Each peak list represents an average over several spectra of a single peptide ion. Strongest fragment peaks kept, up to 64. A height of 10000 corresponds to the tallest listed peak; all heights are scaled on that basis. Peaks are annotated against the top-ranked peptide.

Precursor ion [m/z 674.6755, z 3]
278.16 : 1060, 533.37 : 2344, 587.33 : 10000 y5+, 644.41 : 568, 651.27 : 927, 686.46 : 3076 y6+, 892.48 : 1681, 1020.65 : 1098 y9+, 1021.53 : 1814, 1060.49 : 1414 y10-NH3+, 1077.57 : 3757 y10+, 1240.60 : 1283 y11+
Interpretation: VSFFGPFYGGYNVIALDR [90%]
Modifications: none
Calculated mass: 2021.0047 Da
Intensity explained: 71%
Bonds covered: 5 of 17
Species: Escherichia coli
Residues whose order the peaks leave open: V1-F7, G10-N12, I14-R18

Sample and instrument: The sample analysed here came from Escherichia coli. The experiment used HCD for fragmentation. Fragment tolerance: 0.5 m/z.